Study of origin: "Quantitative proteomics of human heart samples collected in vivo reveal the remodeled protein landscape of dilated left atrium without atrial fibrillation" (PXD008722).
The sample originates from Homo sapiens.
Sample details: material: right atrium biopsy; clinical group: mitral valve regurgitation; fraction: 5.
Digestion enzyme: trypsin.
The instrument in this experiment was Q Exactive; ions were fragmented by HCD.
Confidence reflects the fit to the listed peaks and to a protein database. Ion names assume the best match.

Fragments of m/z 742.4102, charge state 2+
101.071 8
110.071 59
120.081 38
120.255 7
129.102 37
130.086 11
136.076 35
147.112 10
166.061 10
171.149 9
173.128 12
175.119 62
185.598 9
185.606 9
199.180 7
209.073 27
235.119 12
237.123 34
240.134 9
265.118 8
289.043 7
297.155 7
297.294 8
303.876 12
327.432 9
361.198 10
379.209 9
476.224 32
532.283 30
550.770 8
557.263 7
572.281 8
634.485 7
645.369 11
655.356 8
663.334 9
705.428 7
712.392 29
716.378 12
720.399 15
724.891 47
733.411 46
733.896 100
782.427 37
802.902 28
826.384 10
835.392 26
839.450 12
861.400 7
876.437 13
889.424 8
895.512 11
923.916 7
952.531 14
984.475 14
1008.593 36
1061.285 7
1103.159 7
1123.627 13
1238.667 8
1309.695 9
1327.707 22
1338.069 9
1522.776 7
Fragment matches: {"175.119": "y1 +R", "532.283": "y5", "645.369": "y6 +I", "782.427": "y7 +H", "895.512": "y8 +L", "1008.593": "y9 +L", "1123.627": "y10 +D", "361.198": "b3 +GFR", "476.224": "b4 +D", "839.450": "b7 +LLH", "952.531": "b8 +I", "1238.667": "b11 +GTQ", "1309.695": "b12 +A", "655.356": "b12++", "572.281": "b5-NH3", "733.411": "parent-H2O++", "733.896": "parent-NH3++", "101.071": "immonium Q", "110.071": "immonium H", "120.081": "immonium F"}
Best candidate: GFRDLLHIGTQAR
Probability correct: 99%
Alternative assignments: none
Elemental formula: C65H106N22O18; Calculated monoisotopic mass: 1482.8055 Da; Mass error: +0.2 ppm; Intensity explained: 48%; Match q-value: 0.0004; Neutral mass: 1482.806 Da; Order not fixed by the main ion series: G1-R3, G9-Q11